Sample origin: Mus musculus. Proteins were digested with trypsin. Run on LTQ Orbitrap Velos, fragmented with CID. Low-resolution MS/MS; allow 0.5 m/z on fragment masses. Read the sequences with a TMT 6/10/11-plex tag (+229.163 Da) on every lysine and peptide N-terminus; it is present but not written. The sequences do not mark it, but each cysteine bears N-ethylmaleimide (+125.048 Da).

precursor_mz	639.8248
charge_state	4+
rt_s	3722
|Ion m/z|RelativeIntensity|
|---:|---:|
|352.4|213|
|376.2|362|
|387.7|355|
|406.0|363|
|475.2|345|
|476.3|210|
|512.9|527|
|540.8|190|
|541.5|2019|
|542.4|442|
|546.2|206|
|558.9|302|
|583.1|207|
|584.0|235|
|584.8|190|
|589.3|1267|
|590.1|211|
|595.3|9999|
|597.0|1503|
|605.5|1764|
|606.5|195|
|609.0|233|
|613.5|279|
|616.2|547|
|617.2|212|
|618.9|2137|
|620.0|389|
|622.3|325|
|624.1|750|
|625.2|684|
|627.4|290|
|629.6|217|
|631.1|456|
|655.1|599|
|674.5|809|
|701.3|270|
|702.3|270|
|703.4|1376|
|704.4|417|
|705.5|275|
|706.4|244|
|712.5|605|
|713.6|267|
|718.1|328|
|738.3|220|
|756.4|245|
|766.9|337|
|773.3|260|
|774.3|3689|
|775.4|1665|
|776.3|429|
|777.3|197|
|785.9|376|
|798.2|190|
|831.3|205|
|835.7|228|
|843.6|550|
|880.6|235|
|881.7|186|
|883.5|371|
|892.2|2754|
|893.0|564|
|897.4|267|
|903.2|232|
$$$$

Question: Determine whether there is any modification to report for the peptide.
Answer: Modified: yes (oxidation on M8).

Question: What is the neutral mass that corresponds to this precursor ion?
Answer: In daltons, 2555.270, from (m/z − 1.00728) × 4.

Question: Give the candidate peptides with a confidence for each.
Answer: MDINAPDM[Oxidation]DVQGPDWHLK
ID confidence: almost certain, 99%

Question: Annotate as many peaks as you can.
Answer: [(376.2, "y1"), (541.5, "y7²⁺"), (589.3, "b3"), (590.1, "b3 iso1"), (595.3, "y13³⁺"), (605.5, "y8²⁺"), (618.9, "y14³⁺"), (674.5, "b10²⁺"), (703.4, "b4"), (704.4, "b4 iso1"), (774.3, "b5"), (775.4, "b5 iso1"), (892.2, "y13²⁺")]

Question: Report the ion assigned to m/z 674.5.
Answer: The peak at m/z 674.5 is assigned to b10²⁺, which represents the first 10 residues (MDINAPDMDV), charge 2+.